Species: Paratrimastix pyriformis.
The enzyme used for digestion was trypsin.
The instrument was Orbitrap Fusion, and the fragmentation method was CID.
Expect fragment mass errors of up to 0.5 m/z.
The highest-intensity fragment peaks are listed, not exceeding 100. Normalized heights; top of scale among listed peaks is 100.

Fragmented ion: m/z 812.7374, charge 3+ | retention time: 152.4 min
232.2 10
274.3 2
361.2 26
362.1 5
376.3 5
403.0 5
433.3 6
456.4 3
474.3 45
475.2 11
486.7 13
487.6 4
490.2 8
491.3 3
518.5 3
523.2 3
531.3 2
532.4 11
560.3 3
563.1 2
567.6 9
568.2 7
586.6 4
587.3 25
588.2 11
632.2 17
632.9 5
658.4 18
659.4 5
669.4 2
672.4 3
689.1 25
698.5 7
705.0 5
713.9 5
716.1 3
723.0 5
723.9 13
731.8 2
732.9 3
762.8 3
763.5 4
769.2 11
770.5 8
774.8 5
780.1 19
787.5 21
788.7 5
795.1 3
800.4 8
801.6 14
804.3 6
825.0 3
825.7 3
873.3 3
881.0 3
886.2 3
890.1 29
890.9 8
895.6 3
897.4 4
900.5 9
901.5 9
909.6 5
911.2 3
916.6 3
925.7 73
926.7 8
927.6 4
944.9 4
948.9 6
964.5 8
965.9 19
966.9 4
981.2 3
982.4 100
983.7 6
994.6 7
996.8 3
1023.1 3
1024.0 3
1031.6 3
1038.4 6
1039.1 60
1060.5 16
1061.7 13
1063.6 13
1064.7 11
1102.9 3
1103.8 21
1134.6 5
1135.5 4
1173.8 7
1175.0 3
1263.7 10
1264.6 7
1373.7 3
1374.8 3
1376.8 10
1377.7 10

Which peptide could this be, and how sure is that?
[TMT6plex]-TGTAEDC[Carbamidomethyl]VAELC[Carbamidomethyl]LEAILEGR
Certainty: 0.99
Alternatives: nothing close

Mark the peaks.
| m/z | ion |
|---|---|
| 982.4 | b16(2+) |
| 925.7 | b15(2+) |
| 474.3 | y4 |
| 890.1 | b14(2+) |
| 361.2 | y3 |
| 587.3 | y5 or y10(2+) |
| 689.1 | b11(2+) |
| 787.5 | y7 |
| 658.4 | y6 |
| 632.2 | b10(2+) |
| 1060.5 | y9 |
| 1063.6 | b8 |
| 1064.7 | b8 M+1 |
| 769.2 | b12(2+) or y7-H2O |
| 475.2 | y4 M+1 |
| 532.4 | a4 or b8(2+) |
| 1377.7 | b11 M+1 |
| 232.2 | y2 |
| 1263.7 | b10 |
| 1376.8 | b11 |
| 900.5 | y8 |
| 964.5 | b7 |
| 1264.6 | b10 M+1 |
| 804.3 | b6 |
| 659.4 | y6 M+1 |
| 1134.6 | b9 |
| 362.1 | y3 M+1 |
| 788.7 | y7 M+1 |
| 1135.5 | b9 M+1 |
| 560.3 | b4 |
| 1373.7 | y12 |
| 1374.8 | y12 M+1 |

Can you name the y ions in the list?
y2, y3, y4, y6, y7, y8, y9 and y12.

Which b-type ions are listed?
b4, b6, b7, b8, b9, b10, b11, b14, b15 and b16.